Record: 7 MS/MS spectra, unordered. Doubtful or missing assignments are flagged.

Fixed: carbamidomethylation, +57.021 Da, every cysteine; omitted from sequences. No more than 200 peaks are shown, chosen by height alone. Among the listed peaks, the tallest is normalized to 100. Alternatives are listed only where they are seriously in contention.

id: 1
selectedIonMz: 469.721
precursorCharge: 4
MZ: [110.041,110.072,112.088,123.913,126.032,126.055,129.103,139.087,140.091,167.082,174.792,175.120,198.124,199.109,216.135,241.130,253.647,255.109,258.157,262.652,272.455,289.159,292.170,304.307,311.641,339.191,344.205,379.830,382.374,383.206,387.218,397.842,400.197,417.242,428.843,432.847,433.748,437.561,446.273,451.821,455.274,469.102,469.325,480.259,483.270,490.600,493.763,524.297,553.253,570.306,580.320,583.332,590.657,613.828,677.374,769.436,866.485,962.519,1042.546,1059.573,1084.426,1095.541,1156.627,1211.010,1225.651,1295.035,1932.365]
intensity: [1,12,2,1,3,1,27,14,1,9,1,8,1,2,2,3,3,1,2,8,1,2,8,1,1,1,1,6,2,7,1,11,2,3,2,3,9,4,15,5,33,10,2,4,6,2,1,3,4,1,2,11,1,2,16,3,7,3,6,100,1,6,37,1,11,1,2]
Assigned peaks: y1 175.120; y2 289.159; y4 483.270; y5 580.320; y6 677.374; y6(2+) 339.191; y7(2+) 417.242; y8 962.519; y9 1059.573; y10 1156.627; b2 258.157; b4 553.253; y9-NH3 1042.546; y10-NH3(2+) 570.306; y11-H3PO4 1225.651; b2-NH3 241.130; b4-H3PO4 455.274; b5-H3PO4(2+) 311.641; internal PPP 292.170; internal PER 383.206; internal PPER 480.259; imm. R-NH3 112.088
Candidate: TRS(+79.97)KS(+79.97)PPERPPPPNR (95%)

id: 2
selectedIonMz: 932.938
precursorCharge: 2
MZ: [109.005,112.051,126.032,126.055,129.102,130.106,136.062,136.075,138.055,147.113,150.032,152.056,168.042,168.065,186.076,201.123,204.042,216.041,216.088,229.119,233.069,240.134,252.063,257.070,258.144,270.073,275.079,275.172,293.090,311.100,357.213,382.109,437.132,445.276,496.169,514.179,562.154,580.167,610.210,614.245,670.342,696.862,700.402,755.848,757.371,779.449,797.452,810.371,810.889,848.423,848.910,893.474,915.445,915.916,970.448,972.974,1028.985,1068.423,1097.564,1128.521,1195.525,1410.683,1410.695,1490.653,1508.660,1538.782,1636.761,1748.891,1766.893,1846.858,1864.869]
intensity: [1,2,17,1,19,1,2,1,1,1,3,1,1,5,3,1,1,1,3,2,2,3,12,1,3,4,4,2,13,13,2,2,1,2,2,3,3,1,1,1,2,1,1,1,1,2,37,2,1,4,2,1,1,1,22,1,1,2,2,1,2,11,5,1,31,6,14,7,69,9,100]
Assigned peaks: y1 147.113; y2 275.172; y4 445.276; y7 700.402; y8 797.452; y12 1195.525; y15 1508.660; y16 1636.761; b2 229.119; b3 357.213; b6 670.342; b7 757.371; b10 1068.423; y1-H2O 129.102; y2-NH3 258.144; y8-H2O 779.449; y12-H3PO4 1097.564; y15-H3PO4 1410.683; y15-H2O 1490.653; y16-H3PO4 1538.782; y16-NH3(2+) 810.371; b10-H3PO4 970.448; b17-H3PO4(2+) 810.889; a2 201.123; prec 1864.869; y1-H2O iso1 130.106
Candidate: VEKPSESSGS(+79.97)PPGTGLQK (80%); VEKPSESS(+79.97)GSPPGTGLQK (20%)
These differ only in where the modification sits.

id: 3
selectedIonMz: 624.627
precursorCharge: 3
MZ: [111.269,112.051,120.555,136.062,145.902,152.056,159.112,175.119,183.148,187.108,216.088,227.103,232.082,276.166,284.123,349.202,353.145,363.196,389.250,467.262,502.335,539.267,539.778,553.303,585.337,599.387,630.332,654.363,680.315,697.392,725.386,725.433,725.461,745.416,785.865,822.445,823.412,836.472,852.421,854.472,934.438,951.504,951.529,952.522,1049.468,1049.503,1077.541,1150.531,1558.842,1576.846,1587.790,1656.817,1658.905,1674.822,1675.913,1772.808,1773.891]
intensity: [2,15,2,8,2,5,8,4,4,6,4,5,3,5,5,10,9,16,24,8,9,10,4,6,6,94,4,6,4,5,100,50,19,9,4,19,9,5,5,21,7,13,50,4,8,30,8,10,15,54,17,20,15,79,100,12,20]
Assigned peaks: y1 175.119; y2 276.166; y3 389.250; y4 502.335; y5 599.387; y7 823.412; y9 1049.503; y15 1772.808; b2 187.108; b5 585.337; b9 1049.468; y7-H3PO4 725.433; y8-H3PO4 854.472; y8-H2O 934.438; y9-H3PO4 951.529; y14-H3PO4 1587.790; y15-H3PO4 1674.822; b6-H3PO4 654.363; b7-H3PO4 725.386; b7-H3PO4(2+) 363.196; b8-H3PO4 822.445; a2 159.112; internal PE 227.103; internal PEG 284.123; y9-H3PO4 iso1 952.522
Candidate: VSERLS(+79.97)APEGS(+79.97)PILTR (98%)

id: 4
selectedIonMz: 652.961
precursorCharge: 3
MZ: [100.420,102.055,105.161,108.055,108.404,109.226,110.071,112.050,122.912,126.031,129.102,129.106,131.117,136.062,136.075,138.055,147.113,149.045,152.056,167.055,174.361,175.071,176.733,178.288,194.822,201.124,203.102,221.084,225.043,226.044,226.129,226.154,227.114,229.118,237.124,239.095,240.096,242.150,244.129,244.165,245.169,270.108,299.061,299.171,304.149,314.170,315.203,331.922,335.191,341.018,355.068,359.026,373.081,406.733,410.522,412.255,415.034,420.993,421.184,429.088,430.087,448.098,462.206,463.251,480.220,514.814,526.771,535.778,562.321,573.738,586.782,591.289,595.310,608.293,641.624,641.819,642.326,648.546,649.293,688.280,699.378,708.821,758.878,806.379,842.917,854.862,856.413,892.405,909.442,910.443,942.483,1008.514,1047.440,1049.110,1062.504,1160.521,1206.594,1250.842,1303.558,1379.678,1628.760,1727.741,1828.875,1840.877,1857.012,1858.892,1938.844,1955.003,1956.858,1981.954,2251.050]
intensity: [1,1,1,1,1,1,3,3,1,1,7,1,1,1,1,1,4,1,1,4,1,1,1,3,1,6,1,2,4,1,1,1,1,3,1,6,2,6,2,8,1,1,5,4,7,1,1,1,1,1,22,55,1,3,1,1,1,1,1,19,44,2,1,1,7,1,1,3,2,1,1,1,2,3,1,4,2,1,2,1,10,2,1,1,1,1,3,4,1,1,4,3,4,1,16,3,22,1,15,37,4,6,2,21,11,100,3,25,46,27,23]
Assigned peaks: y1 147.113; y3 335.191; y4 463.251; y5 562.321; y6 699.378; y7(2+) 406.733; y9(2+) 535.778; y11(2+) 641.819; y12 1379.678; y13(2+) 758.878; b2 175.071; y1-H2O 129.102; y9-H2O(2+) 526.771; y15-H3PO4(2+) 842.917; b5-H3PO4 480.220; b10-H3PO4 1047.440; b11-H3PO4 1160.521; b12-H3PO4(2+) 649.293; b15-H3PO4(2+) 806.379; prec 1956.858; imm. E 102.055; imm. H 110.071; y11(2+) iso1 642.326
Candidate: SSVS(+79.97)HPPDEEIHVQSTK (80%)

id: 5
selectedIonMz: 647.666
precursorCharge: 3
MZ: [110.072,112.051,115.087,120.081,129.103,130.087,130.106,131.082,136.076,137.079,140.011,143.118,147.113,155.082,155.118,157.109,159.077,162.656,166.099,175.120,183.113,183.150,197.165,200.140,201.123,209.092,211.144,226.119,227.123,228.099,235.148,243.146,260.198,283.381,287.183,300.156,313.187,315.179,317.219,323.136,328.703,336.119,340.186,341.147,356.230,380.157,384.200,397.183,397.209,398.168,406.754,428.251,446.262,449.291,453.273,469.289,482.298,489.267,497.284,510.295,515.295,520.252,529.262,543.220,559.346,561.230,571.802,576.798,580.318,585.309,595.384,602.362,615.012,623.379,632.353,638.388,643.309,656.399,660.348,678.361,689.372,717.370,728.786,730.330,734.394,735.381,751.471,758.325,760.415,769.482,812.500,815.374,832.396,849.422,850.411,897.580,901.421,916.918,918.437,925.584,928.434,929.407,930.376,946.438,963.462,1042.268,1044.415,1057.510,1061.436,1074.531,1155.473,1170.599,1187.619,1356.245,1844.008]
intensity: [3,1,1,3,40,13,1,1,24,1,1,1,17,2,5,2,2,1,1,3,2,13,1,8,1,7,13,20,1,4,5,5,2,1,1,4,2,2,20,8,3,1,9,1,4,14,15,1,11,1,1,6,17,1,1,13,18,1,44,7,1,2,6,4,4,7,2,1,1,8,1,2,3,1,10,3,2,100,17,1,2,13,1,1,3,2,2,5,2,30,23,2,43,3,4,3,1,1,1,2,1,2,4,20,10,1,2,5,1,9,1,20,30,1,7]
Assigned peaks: y1 147.113; y2 260.198; y3 317.219; y4 446.262; y5 559.346; y6 656.399; y6(2+) 328.703; y7 769.482; y8 897.580; y8(2+) 449.291; b3 315.179; b6 758.325; b8 930.376; b9 1044.415; y1-H2O 129.103; y1-NH3 130.087; y4-H2O 428.251; y6-H2O 638.388; y7-H2O 751.471; b4-H3PO4 384.200; b5-H3PO4 497.284; b6-H3PO4 660.348; b7-H3PO4 717.370; b8-H3PO4 832.396; b9-H3PO4 946.438; b10-H3PO4 1074.531; b11-H3PO4 1187.619; a3 287.183; a6 730.330; prec-H3PO4(3+) 615.012; internal SA-CO 131.082; internal SA 159.077; internal LP-CO 183.150; internal LP 211.144; internal NK 243.146; internal LEG 300.156; internal YGD 336.119; internal PLE 340.186; internal NKL 356.230; internal PLEG 397.209; internal LPLE 453.273; internal PLEGL 510.295; imm. Y 136.076; y1-H2O iso1 130.106; imm. Y iso1 137.079
Candidate: RSAS(+79.97)IYGDNKLPLEGLK (95%); RS(+79.97)ASIYGDNKLPLEGLK (5%)
These differ only in where the modification sits.

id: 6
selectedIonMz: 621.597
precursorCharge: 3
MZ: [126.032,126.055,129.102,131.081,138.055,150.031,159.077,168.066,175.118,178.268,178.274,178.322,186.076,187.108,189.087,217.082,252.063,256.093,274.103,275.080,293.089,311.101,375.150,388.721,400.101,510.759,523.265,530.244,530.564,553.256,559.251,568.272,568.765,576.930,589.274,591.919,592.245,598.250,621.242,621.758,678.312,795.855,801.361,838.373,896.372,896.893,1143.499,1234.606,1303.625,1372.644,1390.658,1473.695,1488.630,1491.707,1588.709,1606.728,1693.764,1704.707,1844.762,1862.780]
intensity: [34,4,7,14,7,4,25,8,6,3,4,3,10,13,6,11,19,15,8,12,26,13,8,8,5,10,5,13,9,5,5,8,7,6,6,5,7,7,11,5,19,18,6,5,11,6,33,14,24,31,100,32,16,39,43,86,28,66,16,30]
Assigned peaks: y1 175.118; y6(2+) 388.721; y8(2+) 510.759; y9(2+) 568.272; y10 1234.606; y12 1488.630; y13(3+) 530.564; y14 1704.707; y15(2+) 896.372; b2 159.077; b3 274.103; b4 375.150; y11-H3PO4 1303.625; y12-H3PO4 1390.658; y13-H3PO4 1491.707; y14-H3PO4 1606.728; y15-H3PO4 1693.764; b3-H2O 256.093; a2 131.081; prec 1862.780; internal TS 189.087; internal DT 217.082; y9(2+) iso1 568.765
Candidate: ASDTSS(+79.97)VDEDKETSRR (75%); ASDTS(+79.97)SVDEDKETSRR (25%)
These differ only in where the modification sits.

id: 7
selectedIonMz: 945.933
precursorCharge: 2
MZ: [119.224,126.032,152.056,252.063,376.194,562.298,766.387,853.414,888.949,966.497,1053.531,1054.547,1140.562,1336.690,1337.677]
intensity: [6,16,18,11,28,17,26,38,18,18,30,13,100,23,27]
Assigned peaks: y4 376.194; y6 562.298; y8 766.387; y9 853.414; y10 966.497; y11 1053.531; y12 1140.562; y14 1336.690; y11 iso1 1054.547; y14 iso1 1337.677
Candidate: ATAGSS(+79.97)PVSSLSGFSVGSGR (65%); ATAGS(+79.97)SPVSSLSGFSVGSGR (15%); AT(+79.97)AGSSPVSSLSGFSVGSGR (5%)
These differ only in where the modification sits.

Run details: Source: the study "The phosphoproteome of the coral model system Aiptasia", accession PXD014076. Organism: Exaiptasia diaphana. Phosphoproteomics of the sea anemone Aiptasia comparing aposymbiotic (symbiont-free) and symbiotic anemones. enzyme=trypsin. Fragment peaks have been charge-reduced to 1+ wherever their charge could be determined.